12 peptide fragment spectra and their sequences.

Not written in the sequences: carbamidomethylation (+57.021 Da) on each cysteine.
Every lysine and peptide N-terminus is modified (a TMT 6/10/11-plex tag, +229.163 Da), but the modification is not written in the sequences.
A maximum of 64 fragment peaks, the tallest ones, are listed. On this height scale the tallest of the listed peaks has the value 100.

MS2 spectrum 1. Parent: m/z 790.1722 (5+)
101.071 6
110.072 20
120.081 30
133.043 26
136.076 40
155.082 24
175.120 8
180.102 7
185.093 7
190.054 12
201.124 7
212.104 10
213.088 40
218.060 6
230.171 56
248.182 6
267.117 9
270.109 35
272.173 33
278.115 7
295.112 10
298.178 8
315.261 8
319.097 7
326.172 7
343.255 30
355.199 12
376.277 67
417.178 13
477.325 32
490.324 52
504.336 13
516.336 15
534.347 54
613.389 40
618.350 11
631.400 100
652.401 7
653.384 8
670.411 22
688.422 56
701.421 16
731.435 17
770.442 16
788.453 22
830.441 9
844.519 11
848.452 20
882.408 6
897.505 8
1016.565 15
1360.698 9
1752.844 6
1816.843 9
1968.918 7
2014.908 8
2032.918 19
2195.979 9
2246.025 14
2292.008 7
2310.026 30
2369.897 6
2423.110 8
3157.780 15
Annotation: y_1 376.277; y_2 477.325; y_3 534.347; y_4 631.400; y_5 688.422; y_6 848.452; y_18 2246.025; b_1 343.255; b_2 490.324; b_4 701.421; b_5 788.453; b_7 1016.565; b_10 1360.698; b_14 1816.843; b_16 2032.918; b_17 2195.979; b_18 2310.026; b_19 2423.110; y_3-H2O 516.336; y_4-H2O 613.389; y_5-H2O 670.411; y_6-H2O 830.441; b_5-H2O 770.442; b_14-CH4SO 1752.844; b_16-CH4SO 1968.918; b_16-H2O 2014.908; b_18-H2O 2292.008; a_1 315.261; int(GP) 155.082; int(PD-CO) 185.093; int(SL) 201.124; int(PN) 212.104; int(PD) 213.088; int(CG) 218.060; int(M(+15.99)F-CO) 267.117; int(GPD) 270.109; int(YN) 278.115; int(M(+15.99)F) 295.112; int(PDI) 326.172; int(FGPD) 417.178; imm(Q) 101.071; imm(H) 110.072; imm(F) 120.081; imm(C(cam)) 133.043; imm(Y) 136.076; whole tag 230.171
Peptide: LFPNSLDQTDM(+15.99)HGDSEYNIM(+15.99)FGPDICGPGTK, 0.98
Chemical formula: C165[13C]8H262N40[15N]2O57S3; Calculated monoisotopic mass: 3945.8265 Da

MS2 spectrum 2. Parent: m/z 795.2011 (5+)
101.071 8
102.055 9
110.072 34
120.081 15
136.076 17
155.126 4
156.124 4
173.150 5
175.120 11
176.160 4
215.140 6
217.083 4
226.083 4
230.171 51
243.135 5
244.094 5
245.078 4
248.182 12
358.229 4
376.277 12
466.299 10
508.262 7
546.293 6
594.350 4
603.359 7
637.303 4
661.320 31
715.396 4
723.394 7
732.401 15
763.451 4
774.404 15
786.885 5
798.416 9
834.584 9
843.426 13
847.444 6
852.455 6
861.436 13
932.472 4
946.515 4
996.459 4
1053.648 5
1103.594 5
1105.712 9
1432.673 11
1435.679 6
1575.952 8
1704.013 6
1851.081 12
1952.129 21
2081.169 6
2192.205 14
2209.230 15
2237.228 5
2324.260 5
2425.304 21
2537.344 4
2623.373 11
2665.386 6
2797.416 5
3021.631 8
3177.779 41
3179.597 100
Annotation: y_1 376.277; y_3 834.584; y_5 1105.712; y_9 1575.952; y_10 1704.013; y_11 1851.081; y_12 1952.129; y_13 2081.169; y_14 2209.230; y_15 2324.260; y_16 2425.304; b_1 358.229; b_3 546.293; b_4 661.320; b_5 774.404; b_6 861.436; b_7 932.472; y_4-H2O++ 466.299; y_14-NH3 2192.205; y_18-H2O 2665.386; b_6-H2O 843.426; imm(Q) 101.071; imm(E) 102.055; imm(F) 120.081; whole tag 230.171
Peptide: QGMDLSANQDEETDQETFQLEIDRDTKK, 0.99
Chemical formula: C158[13C]12H274N41[15N]3O62S; Calculated monoisotopic mass: 3970.9675 Da

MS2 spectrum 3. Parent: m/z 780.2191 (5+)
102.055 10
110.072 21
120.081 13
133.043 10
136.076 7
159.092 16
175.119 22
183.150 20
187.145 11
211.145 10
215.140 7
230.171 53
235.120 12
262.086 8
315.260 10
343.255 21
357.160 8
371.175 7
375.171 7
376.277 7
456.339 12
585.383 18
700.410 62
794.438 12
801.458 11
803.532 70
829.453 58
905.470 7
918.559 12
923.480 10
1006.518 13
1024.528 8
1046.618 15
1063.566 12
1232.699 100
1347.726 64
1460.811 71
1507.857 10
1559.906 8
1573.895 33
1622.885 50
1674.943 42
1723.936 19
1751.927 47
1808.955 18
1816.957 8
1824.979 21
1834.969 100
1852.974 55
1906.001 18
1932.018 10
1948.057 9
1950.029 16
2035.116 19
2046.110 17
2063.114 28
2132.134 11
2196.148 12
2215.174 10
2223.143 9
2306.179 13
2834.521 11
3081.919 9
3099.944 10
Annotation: y_1 175.119; y_5 803.532; y_6 918.559; y_7 1046.618; y_8 1232.699; y_9 1347.726; y_10 1460.811; y_11 1573.895; y_12 1674.943; y_13 1834.969; y_14 1948.057; y_20 2834.521; b_1 343.255; b_2 456.339; b_3 585.383; b_4 700.410; b_5 829.453; b_7 1063.566; b_9 1507.857; b_10 1622.885; b_11 1751.927; b_12 1852.974; b_13 1950.029; b_14 2063.114; b_15 2223.143; y_13-H2O 1816.957; b_13-H2O 1932.018; b_16-H2O 2306.179; a_1 315.260; a_5 801.458; a_11 1723.936; a_12 1824.979; a_14 2035.116; int(PL-CO) 183.150; int(TL-CO) 187.145; int(PL) 211.145; int(TL) 215.140; int(PH) 235.120; int(CT) 262.086; int(LCT-H2O) 357.160; int(PLC) 371.175; int(LCT) 375.171; int(PHSKD) 794.438; int(PHSKDE) 923.480; imm(E) 102.055; imm(H) 110.072; imm(C(cam)) 133.043; imm(W) 159.092; whole tag 230.171
Peptide: ILEDEPHSKDETPLCTLLDWQDSLAKR, 0.99
Chemical formula: C163[13C]12H281N40[15N]3O54S; Calculated monoisotopic mass: 3896.0598 Da

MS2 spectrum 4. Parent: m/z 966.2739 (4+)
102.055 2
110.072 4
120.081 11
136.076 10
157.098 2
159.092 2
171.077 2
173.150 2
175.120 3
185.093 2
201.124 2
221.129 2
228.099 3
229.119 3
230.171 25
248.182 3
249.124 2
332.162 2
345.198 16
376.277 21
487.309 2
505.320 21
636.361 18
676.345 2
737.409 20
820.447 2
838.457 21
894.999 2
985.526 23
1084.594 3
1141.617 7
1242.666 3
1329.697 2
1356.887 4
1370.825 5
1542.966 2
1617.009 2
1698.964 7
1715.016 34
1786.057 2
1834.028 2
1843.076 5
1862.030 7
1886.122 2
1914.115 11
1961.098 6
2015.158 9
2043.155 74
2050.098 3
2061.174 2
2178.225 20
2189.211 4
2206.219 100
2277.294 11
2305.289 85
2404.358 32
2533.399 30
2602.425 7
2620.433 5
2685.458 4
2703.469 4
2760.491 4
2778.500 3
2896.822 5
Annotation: y_1 376.277; y_2 505.320; y_3 636.361; y_4 737.409; y_5 838.457; y_6 985.526; y_7 1084.594; y_8 1141.617; y_9 1242.666; y_10 1329.697; b_1 345.198; b_6 1356.887; b_7 1542.966; b_9 1715.016; b_10 1786.057; b_11 1843.076; b_12 1914.115; b_13 2043.155; b_14 2206.219; b_15 2305.289; b_16 2404.358; b_17 2533.399; b_18 2620.433; b_20 2778.500; y_2-H2O 487.309; y_5-H2O 820.447; b_14-NH3 2189.211; b_18-H2O 2602.425; b_19-H2O 2703.469; b_20-H2O 2760.491; a_12 1886.122; a_13 2015.158; a_14 2178.225; a_15 2277.294; int(GV) 157.098; int(PS) 185.093; int(VE-CO) 201.124; int(FT-CO) 221.129; int(VE) 229.119; int(FT) 249.124; imm(E) 102.055; imm(F) 120.081; imm(Y) 136.076; imm(W) 159.092; whole tag 230.171
Peptide: DPSKIKWGDAGAEYVVESTGVFTTMEK, 0.99
Chemical formula: C163[13C]16H281N35[15N]4O52S; Calculated monoisotopic mass: 3861.0682 Da

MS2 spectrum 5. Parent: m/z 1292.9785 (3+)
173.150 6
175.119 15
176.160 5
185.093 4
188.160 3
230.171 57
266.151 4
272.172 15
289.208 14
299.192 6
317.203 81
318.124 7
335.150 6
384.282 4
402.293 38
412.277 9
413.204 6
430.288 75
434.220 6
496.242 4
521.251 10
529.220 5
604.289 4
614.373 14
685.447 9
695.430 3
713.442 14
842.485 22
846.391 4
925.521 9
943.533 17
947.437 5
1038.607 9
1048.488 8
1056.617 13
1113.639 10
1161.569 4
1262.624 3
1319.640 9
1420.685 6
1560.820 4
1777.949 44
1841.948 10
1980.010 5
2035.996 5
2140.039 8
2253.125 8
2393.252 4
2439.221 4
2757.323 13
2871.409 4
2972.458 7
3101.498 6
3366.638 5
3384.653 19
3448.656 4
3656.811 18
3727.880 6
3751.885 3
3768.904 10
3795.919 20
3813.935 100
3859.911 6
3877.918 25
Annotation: y_1 175.119; y_2 335.150; y_3 434.220; y_4 521.251; y_14 1841.948; b_1 317.203; b_2 430.288; b_4 614.373; b_5 713.442; b_6 842.485; b_7 943.533; b_8 1056.617; b_9 1113.639; b_13 1560.820; b_17 2035.996; b_18 2393.252; y_2-NH3 318.124; y_7-CH4SO 846.391; y_8-CH4SO 947.437; y_9-CH4SO 1048.488; y_10-CH4SO 1161.569; y_10-H2O++ 604.289; y_11-CH4SO 1262.624; y_12-CH4SO 1319.640; y_13-CH4SO 1420.685; y_14-CH4SO 1777.949; y_16-CH4SO 1980.010; y_17-CH4SO 2140.039; y_18-CH4SO 2253.125; y_20-CH4SO 2439.221; y_23-CH4SO 2757.323; b_2-H2O 412.277; b_5-H2O 695.430; b_7-H2O 925.521; b_8-H2O 1038.607; a_1 289.208; a_2 402.293; a_5 685.447; int(PS) 185.093; int(PSVE) 413.204; whole tag 230.171
Peptide: SLPSVETLGCTSVICSDKTGTLTTNQM(+15.99)SVCR, 0.99
Chemical formula: C153[13C]8H276N42[15N]2O57S4; Calculated monoisotopic mass: 3875.9143 Da

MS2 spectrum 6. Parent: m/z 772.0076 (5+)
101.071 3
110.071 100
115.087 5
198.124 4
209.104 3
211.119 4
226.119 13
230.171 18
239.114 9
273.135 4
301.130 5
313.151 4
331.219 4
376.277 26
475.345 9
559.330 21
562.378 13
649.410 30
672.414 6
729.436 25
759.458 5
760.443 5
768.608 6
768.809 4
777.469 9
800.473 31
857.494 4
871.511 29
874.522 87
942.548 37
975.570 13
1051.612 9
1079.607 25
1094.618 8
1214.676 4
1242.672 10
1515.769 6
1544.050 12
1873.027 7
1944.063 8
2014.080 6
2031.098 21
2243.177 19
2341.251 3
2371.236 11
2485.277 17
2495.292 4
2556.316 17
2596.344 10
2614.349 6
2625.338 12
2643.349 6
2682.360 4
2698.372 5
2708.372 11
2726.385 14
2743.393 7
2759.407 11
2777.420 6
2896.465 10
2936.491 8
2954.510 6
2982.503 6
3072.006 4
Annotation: y_1 376.277; y_2 475.345; y_3 562.378; y_4 649.410; y_5 777.469; y_6 874.522; y_7 975.570; y_18 2341.251; y_21 2614.349; y_22 2777.420; b_1 331.219; b_3 559.330; b_4 672.414; b_5 729.436; b_6 800.473; b_7 871.511; b_8 942.548; b_9 1079.607; b_10 1242.672; b_13 1515.769; b_14 1873.027; b_15 1944.063; b_16 2031.098; b_18 2243.177; b_19 2371.236; b_20 2485.277; b_21 2556.316; b_22 2643.349; b_25 2982.503; y_5-H2O 759.458; y_5-NH3 760.443; y_6-NH3 857.494; y_8-H2O 1094.618; y_20-H2O 2495.292; y_21-H2O 2596.344; y_22-H2O 2759.407; y_23-H2O 2896.465; b_16-NH3 2014.080; b_22-H2O 2625.338; b_23-H2O 2726.385; a_9 1051.612; a_10 1214.676; a_25 2954.510; precursor-NH3^5 768.608; int(PQ-CO) 198.124; int(AH) 209.104; int(TH-CO) 211.119; int(PQ) 226.119; int(TH) 239.114; int(HY-CO) 273.135; int(HY) 301.130; int(PQS) 313.151; imm(Q) 101.071; imm(H) 110.071; whole tag 230.171; precursor-NH3^5 isotope 768.809
Peptide: TIDLGAAAHYTGDKASPDQNASTHTPQSSVK, 0.99
Chemical formula: C157[13C]12H270N43[15N]3O56; Calculated monoisotopic mass: 3855.0007 Da

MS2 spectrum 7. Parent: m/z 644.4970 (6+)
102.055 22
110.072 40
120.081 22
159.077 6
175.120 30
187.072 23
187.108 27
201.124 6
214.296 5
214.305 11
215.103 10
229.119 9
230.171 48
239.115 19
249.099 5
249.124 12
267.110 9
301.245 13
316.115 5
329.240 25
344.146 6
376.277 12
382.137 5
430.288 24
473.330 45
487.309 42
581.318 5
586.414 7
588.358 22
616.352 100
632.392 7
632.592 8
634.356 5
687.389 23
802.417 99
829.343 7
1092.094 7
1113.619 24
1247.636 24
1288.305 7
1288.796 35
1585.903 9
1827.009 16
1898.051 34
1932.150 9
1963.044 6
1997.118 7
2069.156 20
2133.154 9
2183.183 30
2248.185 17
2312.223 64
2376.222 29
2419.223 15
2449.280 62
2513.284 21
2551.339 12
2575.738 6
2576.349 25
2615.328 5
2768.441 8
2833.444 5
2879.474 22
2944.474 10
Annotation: y_1 175.120; y_7 1113.619; y_9 1585.903; y_17 2376.222; y_18 2513.284; b_1 329.240; b_2 430.288; b_3 487.309; b_4 616.352; b_5 687.389; b_6 802.417; y_12-CH4SO 1827.009; y_13-CH4SO 1898.051; y_14-CH4SO 1997.118; y_16-CH4SO 2183.183; y_17-CH4SO 2312.223; y_18-CH4SO 2449.280; y_21-CH4SO 2768.441; y_22-NH3 2944.474; a_1 301.245; a_4 588.358; int(EAD) 316.115; int(DVE) 344.146; int(HED) 382.137; imm(E) 102.055; imm(H) 110.072; imm(F) 120.081; whole tag 230.171
Peptide: VTGEADVEFATHEDAVAAM(+15.99)SKDKANMQHR, 0.85; something unlisted, 0.15
Chemical formula: C155[13C]12H268N43[15N]3O54S2; Calculated monoisotopic mass: 3860.9394 Da

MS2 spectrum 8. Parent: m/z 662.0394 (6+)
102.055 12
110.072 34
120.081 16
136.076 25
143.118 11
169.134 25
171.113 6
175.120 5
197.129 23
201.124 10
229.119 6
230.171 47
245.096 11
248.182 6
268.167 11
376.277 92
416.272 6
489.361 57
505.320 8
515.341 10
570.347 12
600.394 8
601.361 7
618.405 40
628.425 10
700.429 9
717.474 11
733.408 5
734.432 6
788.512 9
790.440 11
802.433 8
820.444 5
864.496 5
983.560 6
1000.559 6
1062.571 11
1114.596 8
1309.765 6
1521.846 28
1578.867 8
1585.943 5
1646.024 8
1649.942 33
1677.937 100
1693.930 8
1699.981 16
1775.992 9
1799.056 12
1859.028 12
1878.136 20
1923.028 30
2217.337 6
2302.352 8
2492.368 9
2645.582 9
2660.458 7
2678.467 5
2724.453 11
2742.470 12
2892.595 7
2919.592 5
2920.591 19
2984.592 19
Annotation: y_1 376.277; y_2 489.361; y_3 618.405; y_4 717.474; y_5 788.512; b_2 416.272; b_3 515.341; b_4 628.425; b_7 983.560; b_10 1309.765; b_12 1521.846; b_13 1578.867; b_14 1677.937; y_3-H2O 600.394; b_21-NH3 2724.453; b_23-CH4SO 2919.592; a_14 1649.942; int(LG-CO) 143.118; int(VP-CO) 169.134; int(LG) 171.113; int(VP) 197.129; int(SL) 201.124; int(VE) 229.119; int(PM(+15.99)) 245.096; int(PVA) 268.167; int(PDK) 570.347; int(PDKY) 733.408; int(PDKYS) 820.444; imm(E) 102.055; imm(H) 110.072; imm(Y) 136.076; whole tag 230.171
Peptide: SVVLMSHLGRPDGVPM(+15.99)PDKYSLEPVAVELK, 0.90
Chemical formula: C170[13C]12H299N40[15N]3O50S2; Calculated monoisotopic mass: 3966.1931 Da

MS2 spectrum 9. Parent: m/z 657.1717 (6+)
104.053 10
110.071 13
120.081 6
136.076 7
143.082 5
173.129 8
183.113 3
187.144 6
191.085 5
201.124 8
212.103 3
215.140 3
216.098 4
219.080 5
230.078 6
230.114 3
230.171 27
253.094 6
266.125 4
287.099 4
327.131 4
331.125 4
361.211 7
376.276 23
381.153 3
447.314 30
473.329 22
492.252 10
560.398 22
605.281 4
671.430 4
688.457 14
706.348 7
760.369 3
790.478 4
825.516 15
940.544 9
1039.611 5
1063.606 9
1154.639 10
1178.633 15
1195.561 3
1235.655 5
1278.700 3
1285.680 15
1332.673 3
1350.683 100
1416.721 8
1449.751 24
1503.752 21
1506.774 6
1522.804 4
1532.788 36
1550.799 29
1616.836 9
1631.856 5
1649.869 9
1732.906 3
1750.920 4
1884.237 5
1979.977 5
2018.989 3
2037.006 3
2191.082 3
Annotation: y_1 376.276; y_2 447.314; y_3 560.398; y_4 688.457; y_5 825.516; y_6 940.544; y_7 1039.611; y_8 1154.639; y_9 1285.680; y_10 1416.721; y_11 1503.752; y_12 1616.836; b_1 361.211; b_2 492.252; b_4 706.348; b_5 1063.606; b_6 1178.633; b_7 1235.655; b_8 1350.683; b_9 1449.751; b_10 1550.799; b_11 1649.869; b_12 1750.920; b_14 1979.977; b_15 2037.006; y_4-NH3 671.430; b_8-H2O 1332.673; b_10-H2O 1532.788; b_11-H2O 1631.856; b_12-H2O 1732.906; b_15-H2O 2018.989; b_17-H2O 2191.082; a_10 1522.804; int(VT-CO) 173.129; int(VT-H2O) 183.113; int(TI-CO) 187.144; int(SM-CO) 191.085; int(VT) 201.124; int(GAT-H2O) 212.103; int(TI) 215.140; int(TN) 216.098; int(SM) 219.080; int(ND) 230.078; int(GAT) 230.114; int(DH) 253.094; int(HQ) 266.125; int(NDG) 287.099; int(TND) 331.125; int(DHQ) 381.153; imm(M) 104.053; imm(H) 110.071; whole tag 230.171
Peptide: MMVDKDGDVTVTNDGATILSMMDVDHQIAK, 0.99
Chemical formula: C158[13C]12H284N39[15N]3O55S4; Calculated monoisotopic mass: 3936.9914 Da

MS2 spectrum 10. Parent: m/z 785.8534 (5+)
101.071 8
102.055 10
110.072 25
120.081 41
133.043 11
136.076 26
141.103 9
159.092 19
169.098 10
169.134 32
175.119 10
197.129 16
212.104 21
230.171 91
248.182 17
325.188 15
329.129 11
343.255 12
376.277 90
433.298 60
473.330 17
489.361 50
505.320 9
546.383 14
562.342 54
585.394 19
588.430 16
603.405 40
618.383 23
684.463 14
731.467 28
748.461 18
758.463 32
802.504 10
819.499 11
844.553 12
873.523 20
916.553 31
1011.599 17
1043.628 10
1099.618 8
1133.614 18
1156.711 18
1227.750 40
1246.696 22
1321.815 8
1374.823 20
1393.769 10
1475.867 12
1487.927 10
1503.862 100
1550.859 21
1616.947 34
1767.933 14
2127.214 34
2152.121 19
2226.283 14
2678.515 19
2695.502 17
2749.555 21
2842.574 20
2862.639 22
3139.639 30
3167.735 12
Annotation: y_1 376.277; y_2 489.361; y_3 588.430; y_4 748.461; y_5 819.499; y_6 916.553; b_4 873.523; b_6 1043.628; b_7 1156.711; b_8 1227.750; b_9 1374.823; b_10 1503.862; b_11 1616.947; b_18 2678.515; b_19 2749.555; b_20 2862.639; a_10 1475.867; int(PAC) 329.129; imm(Q) 101.071; imm(E) 102.055; imm(H) 110.072; imm(F) 120.081; imm(C(cam)) 133.043; whole tag 230.171
Peptide: NGKDLGLAFEIPPHMKNQALFPACVLK, 0.99
Chemical formula: C169[13C]16H298N40[15N]4O44S2; Calculated monoisotopic mass: 3924.2293 Da

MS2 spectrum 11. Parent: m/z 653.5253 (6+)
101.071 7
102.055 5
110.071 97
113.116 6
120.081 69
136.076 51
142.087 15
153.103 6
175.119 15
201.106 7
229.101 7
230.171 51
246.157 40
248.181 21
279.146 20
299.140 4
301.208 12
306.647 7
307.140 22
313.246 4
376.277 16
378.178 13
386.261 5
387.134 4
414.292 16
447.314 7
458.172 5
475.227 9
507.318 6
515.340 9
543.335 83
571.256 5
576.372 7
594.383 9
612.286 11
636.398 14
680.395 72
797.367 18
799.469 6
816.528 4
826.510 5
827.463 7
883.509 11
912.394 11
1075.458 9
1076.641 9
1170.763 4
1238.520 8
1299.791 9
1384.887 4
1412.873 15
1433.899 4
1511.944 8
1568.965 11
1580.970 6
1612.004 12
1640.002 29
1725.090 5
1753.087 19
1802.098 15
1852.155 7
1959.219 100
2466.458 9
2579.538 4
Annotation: y_1 175.119; y_2 246.157; y_4 475.227; y_5 612.286; y_5++ 306.647; y_7 797.367; y_8 912.394; y_9 1075.458; y_10 1238.520; b_1 301.208; b_2 414.292; b_3 543.335; b_4 680.395; b_5 827.463; b_16 2466.458; b_17 2579.538; a_3 515.340; a_5 799.469; int(PM-CO) 201.106; int(PM) 229.101; imm(Q) 101.071; imm(E) 102.055; imm(H) 110.071; imm(F) 120.081; imm(Y) 136.076; whole tag 230.171
Peptide: ALEHFPMLQKDKLVGAIVYYDGQHNDAR, 0.99
Chemical formula: C169[13C]12H282N43[15N]3O48S; Calculated monoisotopic mass: 3915.1074 Da

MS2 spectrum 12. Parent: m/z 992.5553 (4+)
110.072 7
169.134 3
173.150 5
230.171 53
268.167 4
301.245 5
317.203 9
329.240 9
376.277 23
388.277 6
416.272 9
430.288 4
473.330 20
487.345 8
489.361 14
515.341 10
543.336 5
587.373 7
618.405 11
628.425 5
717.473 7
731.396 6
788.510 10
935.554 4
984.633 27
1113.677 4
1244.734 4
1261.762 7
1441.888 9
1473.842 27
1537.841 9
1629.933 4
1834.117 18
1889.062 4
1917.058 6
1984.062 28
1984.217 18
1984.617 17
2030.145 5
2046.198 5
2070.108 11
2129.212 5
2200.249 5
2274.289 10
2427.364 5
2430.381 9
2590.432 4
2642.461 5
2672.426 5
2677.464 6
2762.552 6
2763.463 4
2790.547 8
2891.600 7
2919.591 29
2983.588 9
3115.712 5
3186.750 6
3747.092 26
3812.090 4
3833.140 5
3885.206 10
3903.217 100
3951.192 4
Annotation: y_1 376.277; y_2 489.361; y_3 618.405; y_4 717.473; y_5 788.510; y_7 984.633; y_8 1113.677; y_12 1834.117; y_14 2046.198; y_16 2274.289; y_18 2430.381; y_20 2642.461; b_1 317.203; b_2 416.272; b_3 515.341; b_4 628.425; b_12 1537.841; b_23 2983.588; b_7-CH4SO 935.554; b_10-CH4SO 1261.762; b_12-CH4SO 1473.842; b_14-CH4SO 1629.933; b_18-CH4SO 2070.108; b_19-CH4SO 2427.364; b_20-CH4SO 2590.432; b_21-CH4SO 2677.464; b_22-CH4SO 2790.547; b_23-CH4SO 2919.591; b_25-CH4SO 3115.712; b_26-CH4SO 3186.750; a_2 388.277; a_3 487.345; int(PVA) 268.167; imm(H) 110.072; whole tag 230.171
Peptide: SVVLM(+15.99)SHLGRPDGVPMPDKYSLEPVAVELK, 0.98
Chemical formula: C170[13C]12H299N40[15N]3O50S2; Calculated monoisotopic mass: 3966.1931 Da

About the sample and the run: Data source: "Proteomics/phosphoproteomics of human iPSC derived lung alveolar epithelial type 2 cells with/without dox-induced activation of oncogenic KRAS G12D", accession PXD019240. Taxonomy: Homo sapiens. The protein sample was treated with trypsin for digestion. Data acquired on Q Exactive HF-X. Fragment m/z values are singly charged equivalents where a charge could be assigned, and as recorded otherwise.